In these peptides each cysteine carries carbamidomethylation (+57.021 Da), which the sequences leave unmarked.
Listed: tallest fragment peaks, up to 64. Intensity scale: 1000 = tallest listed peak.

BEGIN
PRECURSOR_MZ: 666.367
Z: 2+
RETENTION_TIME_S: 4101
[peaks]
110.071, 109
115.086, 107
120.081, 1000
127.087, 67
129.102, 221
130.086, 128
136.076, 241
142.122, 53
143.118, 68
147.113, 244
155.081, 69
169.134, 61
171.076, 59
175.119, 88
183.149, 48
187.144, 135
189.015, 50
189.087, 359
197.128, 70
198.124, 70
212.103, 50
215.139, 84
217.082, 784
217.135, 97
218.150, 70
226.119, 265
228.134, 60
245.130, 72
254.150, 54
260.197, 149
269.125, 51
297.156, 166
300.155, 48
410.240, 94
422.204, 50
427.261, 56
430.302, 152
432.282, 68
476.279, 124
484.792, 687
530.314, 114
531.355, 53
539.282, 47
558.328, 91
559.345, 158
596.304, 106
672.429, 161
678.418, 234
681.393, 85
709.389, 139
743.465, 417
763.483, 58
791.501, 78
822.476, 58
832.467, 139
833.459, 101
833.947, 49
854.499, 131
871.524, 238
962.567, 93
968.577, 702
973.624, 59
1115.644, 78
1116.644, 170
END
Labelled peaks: imm. F 120.08, b2 217.08, y9 968.58, y9²⁺ 484.79, y7 743.47, a2 189.09, int PQ 226.12, y1 147.11, y8 871.52, y1-H2O 129.10, int PQA 297.16, y6 672.43, y5 559.35, y4 430.30, y2 260.20, y8-NH3 854.50, y1-NH3 130.09, y9-NH3²⁺ 476.28, int PQAIEG 596.30, int FP-CO 217.14, int PQAI 410.24, y10²⁺ 558.33, y10 1115.64, int FP 245.13, int PQ-CO 198.12, y8-H2O²⁺ 427.26, int IEG 300.16, int PQAIE 539.28
Suggested sequence: SEFPQAIEGILK, firm, 99%
Modified residues: none
Chemical formula: C61H98N14O19
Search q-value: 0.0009
Observed mass: 1330.719 Da
Likely interfering peptide: ITGPGNIFVTLAK/2 at m/z 665.89, with b2 215.14, y2 218.15, y4 432.28, y6 678.42, y7 791.50, y9 962.57, y11 1116.64

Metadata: The protease here was trypsin. Spectra were recorded on Orbitrap Exploris 480 using HCD fragmentation.